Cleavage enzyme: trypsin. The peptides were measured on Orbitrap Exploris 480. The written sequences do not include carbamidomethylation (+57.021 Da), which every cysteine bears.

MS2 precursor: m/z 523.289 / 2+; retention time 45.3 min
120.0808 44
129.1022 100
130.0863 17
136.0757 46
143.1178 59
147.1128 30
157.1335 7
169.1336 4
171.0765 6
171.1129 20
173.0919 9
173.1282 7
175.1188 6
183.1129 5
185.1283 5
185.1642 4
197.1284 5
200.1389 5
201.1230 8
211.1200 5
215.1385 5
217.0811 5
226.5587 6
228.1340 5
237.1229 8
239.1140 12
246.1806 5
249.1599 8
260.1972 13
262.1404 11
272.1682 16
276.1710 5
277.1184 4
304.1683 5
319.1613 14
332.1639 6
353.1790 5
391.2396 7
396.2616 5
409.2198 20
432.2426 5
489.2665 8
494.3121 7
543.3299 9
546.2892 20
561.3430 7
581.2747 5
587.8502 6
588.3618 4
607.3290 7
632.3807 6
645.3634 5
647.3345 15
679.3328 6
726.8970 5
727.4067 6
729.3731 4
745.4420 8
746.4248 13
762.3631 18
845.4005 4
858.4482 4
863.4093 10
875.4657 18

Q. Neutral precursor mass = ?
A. First m/z − 1.00728, then × 2: 1044.563 Da.

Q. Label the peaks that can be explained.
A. y1 +K 147.1128, y2 +L 260.1972, y3 +M 391.2396, y5 +GL 561.3430, y6 +A 632.3807, y7 +N 746.4248, y8 +E 875.4657, b2 +AV 171.1129, y1-H2O 129.1022, y1-NH3 130.0863, a2 143.1178

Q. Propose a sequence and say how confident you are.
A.
1. AVENAGLMLK (confident)

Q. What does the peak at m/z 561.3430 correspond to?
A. At m/z 561.3430: y5, corresponding to the last 5 residues (GLMLK), charge 1+.

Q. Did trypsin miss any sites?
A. None.

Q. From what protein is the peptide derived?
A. 3-methyl-2-oxobutanoate hydroxymethyltransferase (panB, H9UEL1), residues 96 to 105.

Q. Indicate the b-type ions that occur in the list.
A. b2.